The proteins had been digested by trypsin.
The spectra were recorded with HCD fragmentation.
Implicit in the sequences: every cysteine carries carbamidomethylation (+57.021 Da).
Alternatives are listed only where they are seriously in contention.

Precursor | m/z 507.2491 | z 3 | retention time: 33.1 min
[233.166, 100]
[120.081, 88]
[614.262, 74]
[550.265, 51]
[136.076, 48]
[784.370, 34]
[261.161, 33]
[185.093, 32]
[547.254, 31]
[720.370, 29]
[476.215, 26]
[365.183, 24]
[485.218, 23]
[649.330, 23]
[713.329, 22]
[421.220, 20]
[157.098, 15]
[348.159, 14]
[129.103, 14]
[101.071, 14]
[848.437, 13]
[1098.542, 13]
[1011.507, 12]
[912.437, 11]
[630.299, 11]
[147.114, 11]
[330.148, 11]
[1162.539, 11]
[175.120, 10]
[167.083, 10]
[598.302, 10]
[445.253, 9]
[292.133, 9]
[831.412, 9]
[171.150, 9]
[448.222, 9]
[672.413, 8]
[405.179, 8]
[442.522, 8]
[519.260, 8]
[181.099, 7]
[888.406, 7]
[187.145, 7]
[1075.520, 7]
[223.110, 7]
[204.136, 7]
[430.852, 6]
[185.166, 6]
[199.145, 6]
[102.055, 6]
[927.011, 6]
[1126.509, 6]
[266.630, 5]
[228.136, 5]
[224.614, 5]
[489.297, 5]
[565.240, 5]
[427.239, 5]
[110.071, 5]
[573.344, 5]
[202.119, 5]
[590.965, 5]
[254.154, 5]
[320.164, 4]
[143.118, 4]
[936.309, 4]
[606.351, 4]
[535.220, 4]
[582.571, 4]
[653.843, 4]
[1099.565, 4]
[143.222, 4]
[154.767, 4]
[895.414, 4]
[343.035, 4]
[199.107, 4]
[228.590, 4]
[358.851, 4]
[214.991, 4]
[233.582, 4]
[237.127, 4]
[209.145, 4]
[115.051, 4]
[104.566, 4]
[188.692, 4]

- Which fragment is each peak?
  101.071: immonium Q, 102.055: immonium E, 120.081: immonium F, 136.076: immonium Y, 157.098: int(PS-28), 167.083: int(PS-18), 175.120: y1, 185.093: int(PS), 233.166: a2, 261.161: b2, 292.133: int(YQ), 348.159: y5-18^2+, 421.220: y3-64, 427.239: b4-18, 445.253: b4, 476.215: int(PSYQ), 485.218: y3, 547.254: int(PSYQA), 550.265: y4-64, 614.262: y4, 630.299: y10^2+, 649.330: y5-64, 713.329: y5, 720.370: y6-64, 784.370: y6, 848.437: y7-64, 895.414: y7-17, 912.437: y7, 1162.539: y9

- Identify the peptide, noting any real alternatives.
  FLPSYQAVEYM[+15.9949]R - 0.99

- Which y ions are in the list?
  y1, y3, y4, y5, y6, y7, y9 and y10.

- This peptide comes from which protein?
  N(4)-(beta-N-acetylglucosaminyl)-L-asparaginase (AGA, P20933), residues 266 to 277.

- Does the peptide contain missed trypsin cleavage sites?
  Zero missed sites.